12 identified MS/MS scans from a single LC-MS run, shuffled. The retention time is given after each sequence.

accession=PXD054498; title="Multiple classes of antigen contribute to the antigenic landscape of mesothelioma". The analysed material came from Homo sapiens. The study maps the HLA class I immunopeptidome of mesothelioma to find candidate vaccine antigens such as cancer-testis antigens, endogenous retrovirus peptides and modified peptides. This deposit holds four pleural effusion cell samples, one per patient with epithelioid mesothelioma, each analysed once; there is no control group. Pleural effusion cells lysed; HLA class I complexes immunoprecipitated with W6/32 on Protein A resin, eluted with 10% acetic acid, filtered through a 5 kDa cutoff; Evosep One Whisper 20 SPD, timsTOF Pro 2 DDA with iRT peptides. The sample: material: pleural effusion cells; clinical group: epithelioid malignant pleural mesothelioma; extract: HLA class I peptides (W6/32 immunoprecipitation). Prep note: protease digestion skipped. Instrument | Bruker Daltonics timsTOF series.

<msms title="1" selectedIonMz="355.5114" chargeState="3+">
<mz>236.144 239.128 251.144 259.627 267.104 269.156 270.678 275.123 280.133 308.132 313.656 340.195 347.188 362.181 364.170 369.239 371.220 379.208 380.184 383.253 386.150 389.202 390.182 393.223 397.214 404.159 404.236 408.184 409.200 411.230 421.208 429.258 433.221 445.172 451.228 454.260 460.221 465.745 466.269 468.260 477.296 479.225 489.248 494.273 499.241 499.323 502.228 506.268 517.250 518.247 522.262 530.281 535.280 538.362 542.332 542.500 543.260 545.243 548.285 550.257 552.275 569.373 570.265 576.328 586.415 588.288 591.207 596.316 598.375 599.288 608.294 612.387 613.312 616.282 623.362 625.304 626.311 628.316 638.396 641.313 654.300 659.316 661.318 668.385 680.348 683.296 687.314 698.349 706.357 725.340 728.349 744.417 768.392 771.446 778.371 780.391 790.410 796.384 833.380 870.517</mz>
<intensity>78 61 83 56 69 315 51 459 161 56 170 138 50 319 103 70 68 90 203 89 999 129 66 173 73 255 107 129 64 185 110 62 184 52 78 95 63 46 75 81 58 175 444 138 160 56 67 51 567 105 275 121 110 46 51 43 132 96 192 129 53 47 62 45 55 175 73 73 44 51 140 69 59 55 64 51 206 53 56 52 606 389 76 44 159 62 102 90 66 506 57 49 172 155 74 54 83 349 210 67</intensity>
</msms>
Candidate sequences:
#1 HHELHAAHL (0.90)
Fragment annotation:
m/z 386.150: b3-H2O
m/z 654.300: b5
m/z 517.250: b4
m/z 725.340: b6
m/z 275.123: b2
m/z 489.248: a4
m/z 796.384: b7
m/z 362.181: int(HEL-H2O)
m/z 269.156: y2
m/z 404.159: b3
m/z 626.311: a5
m/z 380.184: int(HEL)
m/z 548.285: y5
m/z 411.230: y4
m/z 393.223: y4-H2O
m/z 280.133: int(HAA)
m/z 499.241: b4-H2O
m/z 340.195: y3
m/z 518.247: b4 iso1
m/z 790.410: y7
m/z 251.144: y2-H2O
m/z 451.228: int(ELHA)
m/z 778.371: b7-H2O
Elution time: 10.8 minutes

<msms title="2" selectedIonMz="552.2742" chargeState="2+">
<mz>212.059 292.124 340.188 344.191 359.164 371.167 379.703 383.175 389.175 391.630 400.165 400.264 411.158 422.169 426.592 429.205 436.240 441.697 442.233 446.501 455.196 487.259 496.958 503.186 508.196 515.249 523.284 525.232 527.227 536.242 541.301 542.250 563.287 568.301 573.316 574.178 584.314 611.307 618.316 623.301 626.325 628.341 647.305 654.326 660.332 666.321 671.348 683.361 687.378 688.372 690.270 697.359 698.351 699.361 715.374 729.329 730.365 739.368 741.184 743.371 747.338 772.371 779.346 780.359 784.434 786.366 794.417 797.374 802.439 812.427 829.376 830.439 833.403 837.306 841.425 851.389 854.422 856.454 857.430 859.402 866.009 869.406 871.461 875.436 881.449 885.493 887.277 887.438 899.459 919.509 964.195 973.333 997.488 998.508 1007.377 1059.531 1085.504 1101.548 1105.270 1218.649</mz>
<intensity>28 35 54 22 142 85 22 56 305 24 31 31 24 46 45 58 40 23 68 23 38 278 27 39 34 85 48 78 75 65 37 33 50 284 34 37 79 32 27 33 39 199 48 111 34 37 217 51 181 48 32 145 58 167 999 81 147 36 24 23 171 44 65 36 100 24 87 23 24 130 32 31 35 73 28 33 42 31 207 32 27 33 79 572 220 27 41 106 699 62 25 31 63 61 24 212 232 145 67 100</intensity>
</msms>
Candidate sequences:
#1 DIKPNFPSW (0.99)
Fragment annotation:
m/z 715.374: b6
m/z 899.459: b8
m/z 875.436: y7
m/z 389.175: y3
m/z 568.301: b5
m/z 487.259: int(KPNF)
m/z 881.449: b8-H2O
m/z 857.430: y7-H2O
m/z 687.378: a6
m/z 747.338: y6
m/z 697.359: b6-H2O
m/z 359.164: int(PNF)
m/z 812.427: b7
m/z 784.434: a7
m/z 794.417: b7-H2O
m/z 371.167: y3-H2O
m/z 729.329: y6-H2O
m/z 871.461: a8
m/z 536.242: y4
m/z 429.205: y7-H2O 2+
m/z 698.351: b6-NH3
m/z 340.188: b3-NH3
m/z 688.372: a6 iso1
m/z 436.240: b4-H2O
m/z 292.124: y2
Elution time: 40.6 minutes

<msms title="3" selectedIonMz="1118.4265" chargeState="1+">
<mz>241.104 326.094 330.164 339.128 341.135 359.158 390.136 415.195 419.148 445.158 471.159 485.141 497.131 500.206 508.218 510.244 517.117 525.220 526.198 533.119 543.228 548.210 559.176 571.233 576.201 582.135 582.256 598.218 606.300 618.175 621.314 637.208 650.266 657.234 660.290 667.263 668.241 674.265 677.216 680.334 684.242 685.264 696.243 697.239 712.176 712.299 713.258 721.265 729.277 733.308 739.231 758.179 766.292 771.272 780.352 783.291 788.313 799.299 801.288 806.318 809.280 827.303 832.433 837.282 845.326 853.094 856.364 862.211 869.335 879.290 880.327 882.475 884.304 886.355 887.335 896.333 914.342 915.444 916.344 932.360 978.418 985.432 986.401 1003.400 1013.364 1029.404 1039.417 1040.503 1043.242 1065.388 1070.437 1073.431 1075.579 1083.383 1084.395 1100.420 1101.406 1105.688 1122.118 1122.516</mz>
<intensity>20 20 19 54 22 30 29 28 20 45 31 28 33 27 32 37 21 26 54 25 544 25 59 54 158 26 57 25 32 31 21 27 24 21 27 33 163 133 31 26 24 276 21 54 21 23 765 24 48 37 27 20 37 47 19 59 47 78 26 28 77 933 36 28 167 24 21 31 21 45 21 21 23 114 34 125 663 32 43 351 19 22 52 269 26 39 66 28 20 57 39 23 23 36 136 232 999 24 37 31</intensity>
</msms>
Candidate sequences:
#1 DASGNMHNSW (0.99)
Fragment annotation:
m/z 1101.406: precursor-NH3
m/z 827.303: b8
m/z 713.258: b7
m/z 914.342: b9
m/z 543.228: y4
m/z 932.360: y8
m/z 685.264: a7
m/z 1003.400: y9
m/z 1100.420: precursor-H2O
m/z 845.326: y7
m/z 576.201: b6
m/z 674.265: y5
m/z 896.333: b9-H2O
m/z 799.299: a8
m/z 809.280: b8-H2O
m/z 559.176: b6-NH3
m/z 771.272: y6-NH3
m/z 788.313: y6
m/z 445.158: b5
m/z 390.136: int(SGNM)
m/z 525.220: y4-H2O
m/z 548.210: a6
m/z 696.243: b7-NH3
m/z 657.234: y5-NH3
Elution time: 13.8 minutes

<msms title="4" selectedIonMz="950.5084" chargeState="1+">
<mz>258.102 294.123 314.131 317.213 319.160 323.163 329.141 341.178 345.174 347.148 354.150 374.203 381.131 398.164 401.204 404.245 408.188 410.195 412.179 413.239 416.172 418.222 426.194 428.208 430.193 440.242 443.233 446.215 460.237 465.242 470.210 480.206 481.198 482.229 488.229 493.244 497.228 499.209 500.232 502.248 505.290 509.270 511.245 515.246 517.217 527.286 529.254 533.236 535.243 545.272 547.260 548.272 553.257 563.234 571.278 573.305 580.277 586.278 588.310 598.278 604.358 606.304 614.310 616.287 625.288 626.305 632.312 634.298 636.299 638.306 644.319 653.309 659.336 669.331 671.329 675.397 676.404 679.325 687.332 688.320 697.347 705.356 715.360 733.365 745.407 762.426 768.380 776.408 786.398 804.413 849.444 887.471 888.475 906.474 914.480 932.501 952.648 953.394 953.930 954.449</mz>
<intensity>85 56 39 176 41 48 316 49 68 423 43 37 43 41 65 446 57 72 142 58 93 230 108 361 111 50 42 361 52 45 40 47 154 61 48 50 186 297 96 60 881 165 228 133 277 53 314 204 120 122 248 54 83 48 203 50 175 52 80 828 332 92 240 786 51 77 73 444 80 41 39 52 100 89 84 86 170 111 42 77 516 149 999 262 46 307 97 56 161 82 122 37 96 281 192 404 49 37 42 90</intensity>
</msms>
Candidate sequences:
#1 TSSAVTSVAK (0.99)
Fragment annotation:
m/z 715.360: b8-H2O
m/z 505.290: y5
m/z 616.287: b7-H2O
m/z 404.245: y4
m/z 634.298: b7
m/z 347.148: b4
m/z 932.501: precursor-H2O
m/z 428.208: b5-H2O
m/z 446.215: b5
m/z 604.358: y6
m/z 529.254: b6-H2O
m/z 762.426: y8
m/z 733.365: b8
m/z 547.260: b6
m/z 418.222: a5
m/z 317.213: y3
m/z 786.398: b9-H2O
m/z 849.444: y9
m/z 606.304: a7
m/z 675.397: y7
m/z 804.413: b9
m/z 345.174: int(SSAV)
m/z 776.408: a9
m/z 548.272: b6 iso1
m/z 745.407: y8-NH3
m/z 319.160: a4
Elution time: 6.9 minutes

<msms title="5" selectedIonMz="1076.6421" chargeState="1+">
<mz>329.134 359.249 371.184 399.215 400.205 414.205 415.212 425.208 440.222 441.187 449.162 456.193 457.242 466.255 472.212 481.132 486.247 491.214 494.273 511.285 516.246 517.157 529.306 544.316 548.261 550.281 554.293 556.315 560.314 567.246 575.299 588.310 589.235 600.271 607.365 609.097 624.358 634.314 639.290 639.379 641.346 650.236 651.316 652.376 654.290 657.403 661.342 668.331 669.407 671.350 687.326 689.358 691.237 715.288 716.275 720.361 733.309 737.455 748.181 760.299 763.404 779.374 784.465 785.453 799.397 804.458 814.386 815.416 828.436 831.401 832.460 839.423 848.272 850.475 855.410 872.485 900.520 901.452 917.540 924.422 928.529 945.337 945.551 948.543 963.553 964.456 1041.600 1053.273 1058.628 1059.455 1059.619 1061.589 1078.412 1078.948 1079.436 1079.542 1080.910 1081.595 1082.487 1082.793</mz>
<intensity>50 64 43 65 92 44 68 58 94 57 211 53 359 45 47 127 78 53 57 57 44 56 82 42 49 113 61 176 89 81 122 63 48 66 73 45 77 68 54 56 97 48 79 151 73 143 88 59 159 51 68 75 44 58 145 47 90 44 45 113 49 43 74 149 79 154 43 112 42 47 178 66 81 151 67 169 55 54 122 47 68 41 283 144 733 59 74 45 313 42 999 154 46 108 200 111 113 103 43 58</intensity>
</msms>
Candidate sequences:
#1 KRGDVIYIL (0.99)
Fragment annotation:
m/z 1059.619: precursor-NH3
m/z 457.242: b4
m/z 1058.628: precursor-H2O
m/z 945.551: b8
m/z 832.460: b7
m/z 556.315: b5
m/z 669.407: b6
m/z 804.458: a7
m/z 652.376: b6-NH3
m/z 948.543: y8
m/z 917.540: a8
m/z 815.416: b7-NH3
m/z 440.222: b4-NH3
m/z 928.529: b8-NH3
Elution time: 35.3 minutes

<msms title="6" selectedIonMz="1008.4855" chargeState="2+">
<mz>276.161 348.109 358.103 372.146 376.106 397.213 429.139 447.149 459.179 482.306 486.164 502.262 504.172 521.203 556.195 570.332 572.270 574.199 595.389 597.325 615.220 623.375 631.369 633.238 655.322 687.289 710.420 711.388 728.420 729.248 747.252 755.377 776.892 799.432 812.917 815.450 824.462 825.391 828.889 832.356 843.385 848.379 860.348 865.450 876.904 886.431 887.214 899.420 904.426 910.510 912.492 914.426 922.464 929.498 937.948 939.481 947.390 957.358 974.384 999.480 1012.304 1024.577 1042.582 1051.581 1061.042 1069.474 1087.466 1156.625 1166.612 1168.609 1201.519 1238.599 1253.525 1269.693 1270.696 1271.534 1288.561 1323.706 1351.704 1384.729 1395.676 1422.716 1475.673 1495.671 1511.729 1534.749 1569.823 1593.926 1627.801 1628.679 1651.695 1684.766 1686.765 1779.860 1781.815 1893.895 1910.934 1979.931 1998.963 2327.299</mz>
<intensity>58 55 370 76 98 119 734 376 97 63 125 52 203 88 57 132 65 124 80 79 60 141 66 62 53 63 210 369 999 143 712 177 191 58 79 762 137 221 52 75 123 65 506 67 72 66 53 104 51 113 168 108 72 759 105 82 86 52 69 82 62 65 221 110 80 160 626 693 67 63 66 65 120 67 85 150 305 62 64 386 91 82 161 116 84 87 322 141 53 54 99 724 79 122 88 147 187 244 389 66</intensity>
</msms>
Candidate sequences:
#1 (ac)-MDSAGQDINLNSPNKGLLS (0.99)
Fragment annotation:
m/z 728.420: y7
m/z 815.450: y8
m/z 929.498: y9
m/z 429.139: b4-H2O
m/z 1684.766: b16
m/z 747.252: b7
m/z 1156.625: y11
m/z 1087.466: b10
m/z 860.348: b8
m/z 1384.729: y13
m/z 447.149: b4
m/z 358.103: b3-H2O
m/z 711.388: y7-NH3
m/z 1569.823: y15
m/z 1288.561: b12
m/z 1042.582: y10
m/z 710.420: y7-H2O
m/z 504.172: b5
m/z 776.892: y15-NH3 2+
m/z 1910.934: b18
m/z 912.492: y9-NH3
m/z 1069.474: b10-H2O
m/z 1271.534: b12-NH3
m/z 1893.895: b18-NH3
m/z 729.248: b7-H2O
m/z 623.375: int(PNKGLL)
m/z 486.164: b5-H2O
m/z 1779.860: b17-H2O
m/z 397.213: int(PNKG)
m/z 899.420: b17 2+
m/z 376.106: b3
m/z 1270.696: y12 iso1
m/z 999.480: precursor-H2O 2+
m/z 372.146: int(AGQD)
m/z 832.356: a8
m/z 974.384: b9
m/z 1269.693: y12
m/z 1201.519: b11
m/z 631.369: y6
m/z 1024.577: y10-H2O
m/z 615.220: b6-NH3
m/z 348.109: a3
m/z 957.358: b9-NH3
Elution time: 42.5 minutes

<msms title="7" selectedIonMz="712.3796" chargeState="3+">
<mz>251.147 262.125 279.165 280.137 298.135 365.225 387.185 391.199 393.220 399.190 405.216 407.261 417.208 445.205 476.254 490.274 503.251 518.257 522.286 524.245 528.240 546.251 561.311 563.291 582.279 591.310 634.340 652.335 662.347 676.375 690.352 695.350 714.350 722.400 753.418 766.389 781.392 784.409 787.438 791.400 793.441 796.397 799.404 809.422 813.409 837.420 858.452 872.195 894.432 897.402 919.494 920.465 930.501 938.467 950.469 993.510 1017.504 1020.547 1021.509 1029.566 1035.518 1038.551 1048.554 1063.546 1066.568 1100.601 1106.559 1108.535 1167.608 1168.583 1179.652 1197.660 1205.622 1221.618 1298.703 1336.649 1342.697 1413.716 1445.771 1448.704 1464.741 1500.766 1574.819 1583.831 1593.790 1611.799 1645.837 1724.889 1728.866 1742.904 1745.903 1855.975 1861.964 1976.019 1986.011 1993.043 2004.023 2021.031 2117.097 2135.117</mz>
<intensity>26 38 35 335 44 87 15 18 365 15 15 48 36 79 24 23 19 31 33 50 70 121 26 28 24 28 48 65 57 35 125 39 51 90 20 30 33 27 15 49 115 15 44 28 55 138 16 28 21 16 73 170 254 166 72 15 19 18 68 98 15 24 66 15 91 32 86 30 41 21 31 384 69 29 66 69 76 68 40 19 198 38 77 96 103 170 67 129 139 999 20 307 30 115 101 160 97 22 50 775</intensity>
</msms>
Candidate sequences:
#1 AAHLPAEFTPAVHASLDKFL (0.99)
Fragment annotation:
m/z 1742.904: y16
m/z 2135.117: precursor
m/z 1197.660: y11
m/z 393.220: b4
m/z 280.137: b3
m/z 1855.975: y17
m/z 930.501: y8
m/z 920.465: b9-H2O
m/z 938.467: b9
m/z 1993.043: y18
m/z 1728.866: b17
m/z 837.420: b8
m/z 1724.889: y16-H2O
m/z 690.352: b7
m/z 546.251: int(PAEFT)
m/z 793.441: y7
m/z 1976.019: y18-NH3
m/z 1986.011: b19-H2O
m/z 1029.566: y9
m/z 2004.023: b19
m/z 722.400: y6
m/z 365.225: a4
m/z 1106.559: b11
m/z 445.205: int(PAEF)
m/z 1574.819: y14
m/z 1342.697: b13
m/z 919.494: y17-H2O 2+
m/z 1205.622: b12
m/z 1413.716: b14
m/z 1645.837: y15
m/z 1298.703: y12
m/z 407.261: y3
m/z 298.135: int(PAE)
m/z 1445.771: y13
m/z 1500.766: b15
m/z 262.125: b3-H2O
m/z 417.208: int(FTPA)
m/z 279.165: y2
m/z 522.286: y4
m/z 1100.601: y10
m/z 1179.652: y11-H2O
m/z 518.257: b10 2+
m/z 809.422: a8
m/z 563.291: int(PAVHAS)
m/z 251.147: int(HL)
m/z 561.311: b6
m/z 476.254: int(PAVHA)
m/z 490.274: b5
m/z 1017.504: b10-H2O
m/z 391.199: int(DKF)
m/z 1035.518: b10
m/z 387.185: int(ASLD)
m/z 993.510: b19-H2O 2+
m/z 405.216: int(PAVH)
Elution time: 49.9 minutes

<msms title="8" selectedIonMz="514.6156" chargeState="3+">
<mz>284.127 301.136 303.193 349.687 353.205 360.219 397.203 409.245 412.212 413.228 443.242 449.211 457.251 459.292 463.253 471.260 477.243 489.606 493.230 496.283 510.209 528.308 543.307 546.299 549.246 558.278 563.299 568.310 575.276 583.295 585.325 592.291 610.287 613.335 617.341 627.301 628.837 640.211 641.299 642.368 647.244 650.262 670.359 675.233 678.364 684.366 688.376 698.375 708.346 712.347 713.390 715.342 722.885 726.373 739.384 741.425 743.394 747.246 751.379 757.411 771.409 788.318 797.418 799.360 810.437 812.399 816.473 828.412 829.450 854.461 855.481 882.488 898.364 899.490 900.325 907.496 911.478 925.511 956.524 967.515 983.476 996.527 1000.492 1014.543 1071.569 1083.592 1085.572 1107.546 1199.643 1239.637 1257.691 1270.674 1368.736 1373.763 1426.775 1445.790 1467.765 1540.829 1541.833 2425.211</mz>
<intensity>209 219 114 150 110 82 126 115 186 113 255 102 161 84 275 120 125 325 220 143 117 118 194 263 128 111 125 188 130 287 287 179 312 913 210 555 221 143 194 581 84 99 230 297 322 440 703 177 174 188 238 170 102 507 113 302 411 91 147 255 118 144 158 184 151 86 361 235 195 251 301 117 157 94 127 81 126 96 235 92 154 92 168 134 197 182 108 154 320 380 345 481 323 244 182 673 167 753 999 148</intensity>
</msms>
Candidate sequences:
#1 PADKTNVKAAWGKVG (0.99)
Fragment annotation:
m/z 1541.833: precursor
m/z 688.376: y7
m/z 627.301: b6
m/z 726.373: b7
m/z 684.366: b13 2+
m/z 1239.637: b12
m/z 816.473: y8
m/z 678.364: y13-H2O 2+
m/z 610.287: b6-NH3
m/z 583.295: b11-NH3 2+
m/z 463.253: b9 2+
m/z 546.299: y5
m/z 443.242: int(AWGK)
m/z 854.461: b8
m/z 1373.763: y13
m/z 617.341: y6
m/z 284.127: b3
m/z 412.212: b4
m/z 1426.775: y14-H2O
m/z 698.375: a7
m/z 708.346: b7-H2O
m/z 457.251: int(KAAW)
m/z 471.260: int(WGKV)
m/z 771.409: precursor 2+
m/z 303.193: y3
m/z 722.885: y14 2+
m/z 925.511: b9
m/z 996.527: b10
m/z 360.219: y4
m/z 907.496: b9-H2O
Elution time: 20.8 minutes

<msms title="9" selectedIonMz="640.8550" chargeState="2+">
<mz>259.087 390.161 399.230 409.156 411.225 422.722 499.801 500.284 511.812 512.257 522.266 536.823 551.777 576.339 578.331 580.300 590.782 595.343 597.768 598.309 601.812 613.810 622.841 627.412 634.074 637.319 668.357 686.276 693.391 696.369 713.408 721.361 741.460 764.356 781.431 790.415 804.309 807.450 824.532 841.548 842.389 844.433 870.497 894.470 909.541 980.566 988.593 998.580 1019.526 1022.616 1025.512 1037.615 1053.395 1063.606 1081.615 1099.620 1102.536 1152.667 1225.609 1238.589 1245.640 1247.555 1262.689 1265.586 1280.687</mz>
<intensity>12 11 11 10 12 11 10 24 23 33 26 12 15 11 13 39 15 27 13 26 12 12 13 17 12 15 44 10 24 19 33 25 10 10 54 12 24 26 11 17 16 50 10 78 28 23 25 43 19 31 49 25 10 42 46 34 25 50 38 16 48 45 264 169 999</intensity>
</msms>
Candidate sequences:
#1 EELKLKEKTY (0.99)
Fragment annotation:
m/z 781.431: y6
m/z 1081.615: b9-H2O
m/z 668.357: y5
m/z 998.580: b8
m/z 1099.620: b9
m/z 1022.616: y8
m/z 909.541: y7
m/z 595.343: b5-H2O
m/z 522.266: y4-H2O
m/z 500.284: b4
m/z 980.566: b8-H2O
m/z 511.812: y8 2+
m/z 411.225: y3
m/z 259.087: b2
m/z 576.339: y9 2+
m/z 870.497: b7
m/z 499.801: b8 2+
m/z 741.460: b6
Elution time: 11.3 minutes

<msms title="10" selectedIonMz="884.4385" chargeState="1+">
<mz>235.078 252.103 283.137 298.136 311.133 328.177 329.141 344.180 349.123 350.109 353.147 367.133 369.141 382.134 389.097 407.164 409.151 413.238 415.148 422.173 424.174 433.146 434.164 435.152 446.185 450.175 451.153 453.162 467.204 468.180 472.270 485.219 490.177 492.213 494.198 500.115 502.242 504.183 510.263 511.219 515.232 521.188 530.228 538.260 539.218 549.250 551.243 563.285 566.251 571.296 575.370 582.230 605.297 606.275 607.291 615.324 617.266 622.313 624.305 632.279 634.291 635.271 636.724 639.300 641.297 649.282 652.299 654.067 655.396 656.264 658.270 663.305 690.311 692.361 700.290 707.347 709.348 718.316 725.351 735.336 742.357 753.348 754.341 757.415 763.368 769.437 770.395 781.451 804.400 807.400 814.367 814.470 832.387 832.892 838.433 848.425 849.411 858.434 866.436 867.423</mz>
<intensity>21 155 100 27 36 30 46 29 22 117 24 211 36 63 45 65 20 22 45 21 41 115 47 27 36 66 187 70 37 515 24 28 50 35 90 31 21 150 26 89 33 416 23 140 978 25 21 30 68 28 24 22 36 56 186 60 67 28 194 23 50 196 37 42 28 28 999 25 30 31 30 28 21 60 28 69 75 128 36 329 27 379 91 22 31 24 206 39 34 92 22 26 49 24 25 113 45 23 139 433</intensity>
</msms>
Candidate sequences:
#1 NHDTALTL (0.99)
Fragment annotation:
m/z 652.299: b6
m/z 539.218: b5
m/z 468.180: b4
m/z 867.423: precursor-NH3
m/z 753.348: b7
m/z 735.336: b7-H2O
m/z 367.133: b3
m/z 770.395: y7
m/z 635.271: b6-NH3
m/z 624.305: a6
m/z 451.153: b4-NH3
m/z 252.103: b2
m/z 866.436: precursor-H2O
m/z 754.341: b7 iso1
m/z 511.219: a5
m/z 450.175: b4-H2O
m/z 615.324: y6-H2O
m/z 634.291: b6-H2O
m/z 725.351: a7
Elution time: 21.0 minutes

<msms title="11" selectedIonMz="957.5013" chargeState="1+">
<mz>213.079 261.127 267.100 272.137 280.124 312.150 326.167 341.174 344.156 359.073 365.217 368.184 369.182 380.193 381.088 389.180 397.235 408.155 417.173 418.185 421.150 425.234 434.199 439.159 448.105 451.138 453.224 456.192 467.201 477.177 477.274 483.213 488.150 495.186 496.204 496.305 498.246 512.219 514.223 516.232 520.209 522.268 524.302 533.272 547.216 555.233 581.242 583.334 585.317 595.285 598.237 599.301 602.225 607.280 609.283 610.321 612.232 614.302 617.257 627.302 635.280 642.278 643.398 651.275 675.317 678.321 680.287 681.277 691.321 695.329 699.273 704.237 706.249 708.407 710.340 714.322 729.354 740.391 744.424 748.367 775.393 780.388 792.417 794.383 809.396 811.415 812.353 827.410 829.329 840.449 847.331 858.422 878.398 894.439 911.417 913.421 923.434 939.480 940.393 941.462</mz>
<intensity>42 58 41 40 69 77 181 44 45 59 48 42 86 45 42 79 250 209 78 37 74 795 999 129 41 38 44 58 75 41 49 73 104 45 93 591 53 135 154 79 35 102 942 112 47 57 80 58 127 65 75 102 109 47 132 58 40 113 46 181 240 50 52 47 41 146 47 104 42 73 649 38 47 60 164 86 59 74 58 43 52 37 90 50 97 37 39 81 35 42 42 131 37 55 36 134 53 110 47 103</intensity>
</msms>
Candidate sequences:
#1 VPDLVPGNF (0.99)
Fragment annotation:
m/z 434.199: y4
m/z 524.302: b5
m/z 425.234: b4
m/z 496.305: a5
m/z 397.235: a4
m/z 326.167: int(PDL)
m/z 858.422: y8
m/z 533.272: y5
m/z 939.480: precursor-H2O
m/z 792.417: b8
m/z 516.232: y5-NH3
m/z 417.173: y4-NH3
m/z 312.150: b3
m/z 280.124: y2
m/z 775.393: b8-NH3
m/z 368.184: int(VPGN)
Elution time: 45.0 minutes

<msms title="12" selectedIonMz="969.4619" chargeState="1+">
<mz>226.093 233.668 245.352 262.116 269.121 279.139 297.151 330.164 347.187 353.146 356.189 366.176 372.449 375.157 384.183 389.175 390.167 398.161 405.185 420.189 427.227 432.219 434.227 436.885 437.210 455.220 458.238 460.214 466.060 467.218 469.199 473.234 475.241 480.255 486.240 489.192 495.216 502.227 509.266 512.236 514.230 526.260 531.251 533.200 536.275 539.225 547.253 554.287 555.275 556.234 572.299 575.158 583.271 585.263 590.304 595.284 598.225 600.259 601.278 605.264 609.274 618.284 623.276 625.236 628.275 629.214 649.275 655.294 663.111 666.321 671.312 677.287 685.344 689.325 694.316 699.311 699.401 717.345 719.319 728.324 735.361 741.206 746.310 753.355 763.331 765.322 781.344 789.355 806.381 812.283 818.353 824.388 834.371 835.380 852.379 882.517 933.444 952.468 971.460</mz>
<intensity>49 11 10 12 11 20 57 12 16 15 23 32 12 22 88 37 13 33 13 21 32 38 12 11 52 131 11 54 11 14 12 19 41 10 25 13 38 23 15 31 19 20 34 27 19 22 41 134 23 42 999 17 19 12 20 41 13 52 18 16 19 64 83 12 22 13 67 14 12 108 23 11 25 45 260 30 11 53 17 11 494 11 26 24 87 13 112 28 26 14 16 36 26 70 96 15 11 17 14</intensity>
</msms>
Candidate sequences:
#1 YAYPQASAV (0.99)
Fragment annotation:
m/z 572.299: y6
m/z 735.361: y7
m/z 694.316: b6
m/z 554.287: y6-H2O
m/z 455.220: int(PQASA)
m/z 781.344: b7
m/z 666.321: a6
m/z 852.379: b8
m/z 384.183: int(PQAS)
m/z 763.331: b7-H2O
m/z 623.276: b5
m/z 297.151: int(PQA)
m/z 460.214: int(AYPQ)
m/z 717.345: y7-H2O
m/z 595.284: a5
m/z 475.241: y5
m/z 495.216: b4
m/z 389.175: int(YPQ)
m/z 824.388: a8
m/z 398.161: b3
m/z 789.355: y8-NH3
m/z 834.371: b8-H2O
m/z 806.381: y8
m/z 753.355: a7
m/z 555.275: y6-NH3
m/z 605.264: b5-H2O
m/z 347.187: y4
m/z 467.218: a4
m/z 677.287: b6-NH3
Elution time: 20.0 minutes